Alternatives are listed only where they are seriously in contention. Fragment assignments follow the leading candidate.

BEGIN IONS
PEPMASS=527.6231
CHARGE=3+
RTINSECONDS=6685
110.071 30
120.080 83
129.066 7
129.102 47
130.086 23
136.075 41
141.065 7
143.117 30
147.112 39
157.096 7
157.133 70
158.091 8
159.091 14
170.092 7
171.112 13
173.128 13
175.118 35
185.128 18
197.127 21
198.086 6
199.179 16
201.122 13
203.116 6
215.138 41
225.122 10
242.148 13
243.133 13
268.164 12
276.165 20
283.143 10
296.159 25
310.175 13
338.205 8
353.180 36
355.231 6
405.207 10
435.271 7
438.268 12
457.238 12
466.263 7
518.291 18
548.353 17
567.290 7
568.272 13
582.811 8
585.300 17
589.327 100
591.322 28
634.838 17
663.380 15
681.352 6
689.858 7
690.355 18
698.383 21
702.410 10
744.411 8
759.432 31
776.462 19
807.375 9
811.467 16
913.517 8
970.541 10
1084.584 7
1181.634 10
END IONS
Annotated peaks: {"175.118": "y1", "435.271": "y3", "548.353": "y4", "663.380": "y5", "776.462": "y6", "913.517": "y7", "970.541": "y8", "1084.584": "y9", "1181.634": "y10", "591.322": "y10²⁺", "634.838": "y11²⁺", "185.128": "b2", "158.091": "y1-NH3", "759.432": "y6-NH3", "582.811": "y10-NH3²⁺", "689.858": "y12-H2O²⁺", "690.355": "y12-NH3²⁺", "296.159": "b3-NH3", "157.133": "a2", "110.071": "immonium H", "120.080": "immonium F"}
Ranked matches:
#1 ALQSPNGHLDLFLR 99%
Mods: none
Calculated monoisotopic mass: 1579.8471 Da
Precursor mass error: +0.2 ppm
Backbone bonds with an ion: 11 of 13
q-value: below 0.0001
Observed mass: 1579.847 Da
Order not shown by the fragments: A1-L2, F12-L13

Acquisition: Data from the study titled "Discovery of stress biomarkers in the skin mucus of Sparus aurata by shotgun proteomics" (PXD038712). The analysed material came from Sparus aurata. The sample: material: skin mucus; treatment: hypoxia. Digested with trypsin. Spectra from Q Exactive.